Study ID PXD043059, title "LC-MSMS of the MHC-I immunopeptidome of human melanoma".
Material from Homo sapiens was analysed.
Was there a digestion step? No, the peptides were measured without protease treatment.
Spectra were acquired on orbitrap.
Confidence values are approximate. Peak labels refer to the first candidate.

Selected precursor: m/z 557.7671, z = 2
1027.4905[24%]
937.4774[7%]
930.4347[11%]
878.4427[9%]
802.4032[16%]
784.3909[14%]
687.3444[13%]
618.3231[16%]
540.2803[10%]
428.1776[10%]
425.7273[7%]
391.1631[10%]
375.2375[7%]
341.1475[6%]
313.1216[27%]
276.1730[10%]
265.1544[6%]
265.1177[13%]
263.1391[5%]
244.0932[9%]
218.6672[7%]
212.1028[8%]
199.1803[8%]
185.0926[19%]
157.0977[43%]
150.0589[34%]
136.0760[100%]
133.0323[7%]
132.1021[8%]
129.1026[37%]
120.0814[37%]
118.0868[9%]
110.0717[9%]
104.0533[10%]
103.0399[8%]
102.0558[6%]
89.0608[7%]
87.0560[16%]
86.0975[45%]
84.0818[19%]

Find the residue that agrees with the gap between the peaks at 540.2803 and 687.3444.
A residue mass of 147.0684, that of phenylalanine (F), matches the observed gap of 147.0641.

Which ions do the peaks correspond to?
ion	m/z
imm(K-NH3)	84.0818
imm(N)	87.0560
imm(E)	102.0558
imm(M)	104.0533
imm(F)	120.0814
imm(Y)	136.0760
y1	150.0589
a2	157.0977
b2	185.0926
int. PN	212.1028
int. NE	244.0932
int. VY	263.1391
int. FK	276.1730
y2	313.1216
int. PNE	341.1475
int. FKV	375.2375
int. NEF	391.1631
b4	428.1776
y4	540.2803
y5	687.3444
b7-H2O	784.3909
b7	802.4032
y7	930.4347
y8	1027.4905

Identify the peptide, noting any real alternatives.
SPNEFKVYM
Confidence in the match: almost certain, 99%